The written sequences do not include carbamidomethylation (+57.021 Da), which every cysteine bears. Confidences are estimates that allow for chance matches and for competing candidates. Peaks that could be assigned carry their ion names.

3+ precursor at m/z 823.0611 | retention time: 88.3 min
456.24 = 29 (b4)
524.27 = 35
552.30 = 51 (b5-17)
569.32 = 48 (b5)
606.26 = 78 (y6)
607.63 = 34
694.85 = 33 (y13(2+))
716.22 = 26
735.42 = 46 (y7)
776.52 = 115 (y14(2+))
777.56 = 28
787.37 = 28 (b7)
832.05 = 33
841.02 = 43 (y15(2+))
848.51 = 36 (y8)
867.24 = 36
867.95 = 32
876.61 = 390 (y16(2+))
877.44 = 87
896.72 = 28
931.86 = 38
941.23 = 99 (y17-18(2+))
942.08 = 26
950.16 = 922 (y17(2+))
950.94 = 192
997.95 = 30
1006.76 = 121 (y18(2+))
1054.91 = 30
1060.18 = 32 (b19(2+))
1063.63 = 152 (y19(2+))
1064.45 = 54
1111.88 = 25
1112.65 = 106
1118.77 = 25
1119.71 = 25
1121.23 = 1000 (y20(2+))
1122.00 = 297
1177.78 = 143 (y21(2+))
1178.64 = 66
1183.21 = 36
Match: ILDNLFAEYSSHNDLESGIDSK (99%)
Mods: none
Mass error: +2.6 ppm
Matched intensity: 72%
Cleavages seen: 13 of 21
From protein: dUTP diphosphatase (mhp284, Q601B8)
Position in protein: 40-61
Taxon: Mesomycoplasma hyopneumoniae
Precursor neutral mass: 2466.161 Da
Order not fixed by the main ion series: S10-D14, S17-I19, D20-K22

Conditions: The study's record names Mesomycoplasma hyopneumoniae 232 and Mycoplasma feriruminatoris. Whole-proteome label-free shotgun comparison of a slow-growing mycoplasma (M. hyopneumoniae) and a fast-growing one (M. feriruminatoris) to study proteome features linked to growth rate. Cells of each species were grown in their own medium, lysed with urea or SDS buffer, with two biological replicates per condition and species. The peptides come from proteins digested with trypsin. Fragmentation was carried out by CID, with LTQ Orbitrap Velos as the instrument. Low-resolution MS/MS; allow 0.5 m/z on fragment masses.